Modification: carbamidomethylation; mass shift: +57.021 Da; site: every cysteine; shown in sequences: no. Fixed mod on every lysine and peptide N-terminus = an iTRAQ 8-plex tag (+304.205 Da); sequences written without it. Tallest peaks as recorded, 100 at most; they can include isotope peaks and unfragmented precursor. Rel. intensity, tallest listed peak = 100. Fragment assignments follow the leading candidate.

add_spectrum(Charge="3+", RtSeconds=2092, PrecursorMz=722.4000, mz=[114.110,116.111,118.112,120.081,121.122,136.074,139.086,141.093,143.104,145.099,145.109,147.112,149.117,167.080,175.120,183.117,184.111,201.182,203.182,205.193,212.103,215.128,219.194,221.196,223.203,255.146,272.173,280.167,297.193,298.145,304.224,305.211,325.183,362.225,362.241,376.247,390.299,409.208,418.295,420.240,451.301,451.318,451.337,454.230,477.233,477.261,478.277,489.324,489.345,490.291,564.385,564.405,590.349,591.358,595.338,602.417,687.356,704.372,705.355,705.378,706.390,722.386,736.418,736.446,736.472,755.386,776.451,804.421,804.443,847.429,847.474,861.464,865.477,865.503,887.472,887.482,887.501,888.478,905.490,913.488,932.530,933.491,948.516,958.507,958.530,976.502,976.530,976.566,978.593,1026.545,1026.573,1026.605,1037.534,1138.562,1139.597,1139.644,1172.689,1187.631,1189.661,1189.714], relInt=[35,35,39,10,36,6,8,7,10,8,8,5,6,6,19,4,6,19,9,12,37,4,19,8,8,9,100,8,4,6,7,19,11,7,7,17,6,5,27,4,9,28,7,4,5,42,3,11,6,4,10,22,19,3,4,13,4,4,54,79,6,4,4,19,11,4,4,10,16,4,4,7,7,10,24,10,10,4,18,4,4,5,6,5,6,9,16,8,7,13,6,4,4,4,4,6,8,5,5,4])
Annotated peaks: y1 (451.32), y2 (564.41), y4 (736.45), y5 (865.50), y6 (978.59), y8 (1189.66), y8++ (595.34), b1 (362.24), b2 (477.26), b3 (590.35), b4 (705.38), b5 (804.44), b6 (905.49), b7 (976.53), b9 (1187.63), y5-H2O (847.47), b4-H2O (687.36), b6-H2O (887.48), b7-H2O (958.51), a5 (776.45), int. PNLE (454.23), whole tag (305.21), reporter (114.11), reporter (116.11), reporter (118.11), reporter (121.12), b6-H2O isotope (888.48)
Best hit: GDLDVTAPNLEGDLK (very high, 99%)
Chemical formula: C80[13C]14H157N23[15N]2O32
Precursor error: -2.5 ppm
Cleavages seen: 12 of 14
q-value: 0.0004
Protein: AHNAK nucleoprotein (AHNAK, A0ABI8ARF9)
Location: 3341-3355
Protein's organism: Felis catus
Observed mass: 2164.178 Da
Residues whose order the peaks leave open: P8-N9, G12-D13

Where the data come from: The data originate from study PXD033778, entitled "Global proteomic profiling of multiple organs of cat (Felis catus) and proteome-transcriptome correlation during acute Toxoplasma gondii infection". Biological source: Felis catus. Sample details: time: 7 days post-infection. Cleavage enzyme: trypsin. Instrument = TripleTOF 5600.